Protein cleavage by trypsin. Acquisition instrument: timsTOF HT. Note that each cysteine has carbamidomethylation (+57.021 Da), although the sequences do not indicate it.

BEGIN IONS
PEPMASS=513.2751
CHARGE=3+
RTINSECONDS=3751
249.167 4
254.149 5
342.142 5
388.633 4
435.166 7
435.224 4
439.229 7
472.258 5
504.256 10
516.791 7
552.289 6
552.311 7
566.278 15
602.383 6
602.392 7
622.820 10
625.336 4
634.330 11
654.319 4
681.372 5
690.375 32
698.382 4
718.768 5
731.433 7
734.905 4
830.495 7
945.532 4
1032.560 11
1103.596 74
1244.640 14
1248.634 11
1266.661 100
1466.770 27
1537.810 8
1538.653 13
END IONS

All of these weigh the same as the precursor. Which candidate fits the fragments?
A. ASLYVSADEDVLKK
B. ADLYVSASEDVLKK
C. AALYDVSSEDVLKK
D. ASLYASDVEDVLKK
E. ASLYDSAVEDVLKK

Candidate D. b and y ions that find a matching peak: 8 for A, 3 for B, 4 for C, 12 for D and 9 for E.

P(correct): 99%
Fragment assignments: b3-H2O = 254.149, b4 = 435.224, y9^2 = 516.791, y10^2 = 552.311, y5 = 602.383, y12-H2O^2 = 681.372, y12^2 = 690.375, y6 = 731.433, y7 = 830.495, y8 = 945.532, y9 = 1032.560, y10 = 1103.596, y11-H2O = 1248.634, y11 = 1266.661, y13 = 1466.770, precursor = 1537.810